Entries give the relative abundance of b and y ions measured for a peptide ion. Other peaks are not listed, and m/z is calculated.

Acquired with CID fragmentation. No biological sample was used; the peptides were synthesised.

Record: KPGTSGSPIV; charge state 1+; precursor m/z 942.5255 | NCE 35
328.223	270	y3
384.224	50	b4
415.255	30	y4
471.256	100	b5
472.277	20	y5
528.278	90	b6
559.309	30	y6
615.310	999	b7
660.356	110	y7
712.362	60	b8
717.378	380	y8
814.430	669	y9
825.446	789	b9

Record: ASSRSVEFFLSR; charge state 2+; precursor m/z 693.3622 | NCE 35
246.108	10	b3
262.151	70	y2
359.180	20	b7++
375.235	100	y3
402.210	150	b4
432.714	20	b8++
489.242	60	b5
492.761	50	y8++
506.248	40	b9++
522.303	180	y4
562.790	160	b10++
570.812	60	y9++
588.310	90	b6
606.306	50	b11++
614.328	70	y10++
657.844	90	y11++
669.372	999	y5
717.353	589	b7
798.414	350	y6
864.421	190	b8
897.483	230	y7
984.515	649	y8
1011.489	320	b9
1124.573	330	b10
1211.605	260	b11

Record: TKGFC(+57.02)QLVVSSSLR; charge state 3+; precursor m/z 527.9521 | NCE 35
175.119	20	y1
230.150	170	b2
231.637	20	y4++
275.153	20	y5++
288.203	40	y2
324.687	210	y6++
374.222	50	y7++
375.235	150	y3
418.210	160	b7++
434.240	20	b4
462.267	290	y4
467.744	999	b8++
494.793	30	y9++
517.279	619	b9++
549.299	649	y5
560.795	270	b10++
574.808	30	y10++
594.270	20	b5
604.311	100	b11++
647.827	30	b12++
648.367	959	y6
676.853	30	y12++
704.369	10	b13++
722.329	20	b6
747.436	140	y7
835.413	80	b7
934.482	170	b8
1033.550	20	b9

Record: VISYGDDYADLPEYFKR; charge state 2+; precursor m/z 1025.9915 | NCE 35
303.214	10	y2
450.282	40	y3
520.277	40	b5
613.346	130	y4
635.304	50	b6
651.330	30	y10++
708.843	40	y11++
742.388	30	y5
750.330	90	b7
766.357	10	y12++
794.868	90	y13++
839.441	999	y6
876.399	210	y14++
913.394	70	b8
919.915	729	y15++
952.525	959	y7
976.457	50	y16++
984.431	60	b9
1067.552	280	y8
1099.458	300	b10
1138.589	260	y9
1212.542	80	b11
1301.652	340	y10
1416.679	220	y11
1438.637	20	b13
1531.706	50	y12
1588.728	130	y13
1748.769	10	b15
1751.791	20	y14
1838.823	50	y15

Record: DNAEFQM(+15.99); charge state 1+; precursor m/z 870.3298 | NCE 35
294.112	330	y2
301.114	20	b3
430.157	150	b4
441.180	999	y3
570.223	220	y4
577.225	280	b5
641.260	450	y5
705.284	999	b6
755.303	100	y6

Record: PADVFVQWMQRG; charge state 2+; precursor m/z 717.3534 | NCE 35
232.140	40	y2
284.124	300	b3
360.199	150	y3
383.193	230	b4
491.239	290	y4
530.261	270	b5
629.329	300	b6
633.308	20	y10++
668.827	10	y11++
677.319	539	y5
679.837	999	b11++
757.388	220	b7
805.377	769	y6
904.446	599	y7
943.467	170	b8
1051.514	659	y8
1074.508	130	b9
1150.583	100	y9
1202.566	90	b10
1265.609	160	y10
1336.647	30	y11

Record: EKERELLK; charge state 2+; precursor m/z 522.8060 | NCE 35
258.145	50	b2
260.197	250	y2
373.281	200	y3
387.187	100	b3
449.753	200	b7++
458.285	799	y7++
502.324	200	y4
658.425	200	y5
672.331	150	b5
785.415	250	b6
787.467	200	y6
898.499	999	b7
915.562	50	y7

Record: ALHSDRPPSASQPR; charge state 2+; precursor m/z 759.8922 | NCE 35
272.172	50	y2
322.187	100	b3
371.696	50	y7++
389.204	20	b7++
400.230	20	y3
409.219	40	b4
420.222	20	y8++
487.262	20	y4
498.273	999	y9++
524.246	150	b5
555.786	20	y10++
599.302	40	y11++
624.310	10	b12++
645.331	50	y6
667.832	60	y12++
672.836	30	b13++
680.347	390	b6
724.374	100	y13++
742.384	320	y7
839.437	989	y8
961.485	20	b9
995.538	210	y9
1032.522	40	b10
1119.554	60	b11
1247.613	220	b12
1344.666	30	b13